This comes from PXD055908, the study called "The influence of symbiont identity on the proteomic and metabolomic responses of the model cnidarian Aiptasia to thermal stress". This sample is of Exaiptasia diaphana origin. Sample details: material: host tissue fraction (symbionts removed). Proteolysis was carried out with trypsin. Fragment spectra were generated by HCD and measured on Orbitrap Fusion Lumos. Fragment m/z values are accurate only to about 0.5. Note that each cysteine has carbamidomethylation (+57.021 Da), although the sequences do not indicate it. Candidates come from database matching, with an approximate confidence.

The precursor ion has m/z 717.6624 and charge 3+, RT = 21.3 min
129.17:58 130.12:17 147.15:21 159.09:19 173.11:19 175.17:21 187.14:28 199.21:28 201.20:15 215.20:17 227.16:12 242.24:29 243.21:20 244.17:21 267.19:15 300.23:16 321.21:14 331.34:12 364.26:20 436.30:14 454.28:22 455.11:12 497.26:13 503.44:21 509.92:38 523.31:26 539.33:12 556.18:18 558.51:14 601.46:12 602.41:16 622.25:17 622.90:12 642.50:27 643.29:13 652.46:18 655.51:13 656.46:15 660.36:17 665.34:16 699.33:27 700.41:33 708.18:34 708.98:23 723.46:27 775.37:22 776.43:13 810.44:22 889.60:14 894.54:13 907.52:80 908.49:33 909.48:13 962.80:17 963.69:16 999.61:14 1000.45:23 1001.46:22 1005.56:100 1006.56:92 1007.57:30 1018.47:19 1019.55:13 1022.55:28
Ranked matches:
- IIHEDDYDKDPSTVSDSSK (confidence 99%)
PTMs: none; Formula: C90H139N23O38; Monoisotopic mass: 2149.9651 Da; Matched intensity: 36%; Protein: Uncharacterized protein (A0A913WPB1); Position in protein: 33-51; Protein's organism: Exaiptasia diaphana
Matched peaks: 147.15 [y1], 321.21 [y3], 436.30 [y4], 523.31 [y5], 723.46 [y7], 810.44 [y8], 907.52 [y9], 454.28 [y9²⁺], 1022.55 [y10], 894.54 [y16²⁺], 227.16 [b2], 364.26 [b3], 622.90 [b10²⁺], 129.17 [y1-H2O], 1005.56 [y10-NH3], 199.21 [a2], 908.49 [y9 isotope]